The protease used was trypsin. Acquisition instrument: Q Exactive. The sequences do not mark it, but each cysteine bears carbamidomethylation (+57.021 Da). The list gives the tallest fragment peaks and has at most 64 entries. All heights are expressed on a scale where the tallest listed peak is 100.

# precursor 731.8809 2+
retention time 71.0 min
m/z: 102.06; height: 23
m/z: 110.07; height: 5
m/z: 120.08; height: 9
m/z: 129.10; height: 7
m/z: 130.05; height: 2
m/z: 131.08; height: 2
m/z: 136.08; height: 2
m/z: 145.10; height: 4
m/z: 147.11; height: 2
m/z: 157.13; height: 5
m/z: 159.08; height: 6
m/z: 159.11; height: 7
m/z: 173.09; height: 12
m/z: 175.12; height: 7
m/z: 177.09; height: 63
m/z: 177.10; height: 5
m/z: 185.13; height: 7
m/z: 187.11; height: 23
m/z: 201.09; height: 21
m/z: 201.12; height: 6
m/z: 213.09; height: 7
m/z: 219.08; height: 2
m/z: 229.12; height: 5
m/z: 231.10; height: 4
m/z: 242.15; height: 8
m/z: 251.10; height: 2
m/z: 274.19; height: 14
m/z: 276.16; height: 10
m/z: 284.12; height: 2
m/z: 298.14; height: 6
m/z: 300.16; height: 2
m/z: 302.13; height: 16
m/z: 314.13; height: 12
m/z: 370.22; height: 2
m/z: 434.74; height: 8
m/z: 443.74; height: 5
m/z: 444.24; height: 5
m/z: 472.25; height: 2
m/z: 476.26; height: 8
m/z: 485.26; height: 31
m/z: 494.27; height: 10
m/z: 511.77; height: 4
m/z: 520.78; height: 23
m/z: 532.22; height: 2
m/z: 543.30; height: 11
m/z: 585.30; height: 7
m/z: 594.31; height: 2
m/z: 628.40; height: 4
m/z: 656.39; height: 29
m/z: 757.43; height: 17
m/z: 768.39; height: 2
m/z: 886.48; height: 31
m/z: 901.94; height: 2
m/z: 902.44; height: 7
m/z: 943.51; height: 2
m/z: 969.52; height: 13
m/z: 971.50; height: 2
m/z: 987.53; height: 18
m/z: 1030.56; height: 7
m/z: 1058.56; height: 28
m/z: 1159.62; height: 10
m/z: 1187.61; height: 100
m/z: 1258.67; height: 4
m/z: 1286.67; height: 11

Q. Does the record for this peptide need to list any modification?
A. No modifications to list.

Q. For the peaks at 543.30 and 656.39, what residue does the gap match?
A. Subtraction gives 113.09, which matches the residue mass of leucine or isoleucine (L/I) (113.08).

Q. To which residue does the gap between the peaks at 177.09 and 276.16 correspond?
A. The distance between the peaks is 99.07, which fits the residue mass of valine (V), 99.07.

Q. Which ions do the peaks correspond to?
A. 177.09 [y2 +SA]; 276.16 [y3 +V]; 444.24 [b3 +RWT]; 543.30 [b4 +V]; 656.39 [b5 +L]; 757.43 [b6 +T]; 886.48 [b7 +E]; 443.74 [b7^2]; 987.53 [b8 +T]; 494.27 [b8^2]; 1058.56 [b9 +A]; 1187.61 [b10 +E]; 594.31 [b10^2]; 1286.67 [b11 +V]; 159.08 [y2-H2O]; 902.44 [y9-H2O]; 370.22 [b6-H2O^2]; 434.74 [b7-H2O^2]; 969.52 [b8-H2O]; 485.26 [b8-H2O^2]; 520.78 [b9-H2O^2]; 585.30 [b10-H2O^2]; 628.40 [a5]; 1159.62 [a10]; 145.10 [int(TA-CO)]; 159.11 [int(VS-CO)]; 173.09 [int(TA)]; 187.11 [int(VS)]; 201.09 [int(AE)]; 201.12 [int(TV)]; 213.09 [int(TE-H2O)]; 229.12 [int(EV)]; 231.10 [int(TE)]; 284.12 [int(ETA-H2O)]; 300.16 [int(AEV)]; 302.13 [int(ETA)]; 102.06 [E immonium]

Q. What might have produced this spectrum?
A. RWTVLTETAEVSA (prob. 0.99)

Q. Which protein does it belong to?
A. Small ribosomal subunit protein uS17 (rpsQ, A1B036), residues 70 to 82.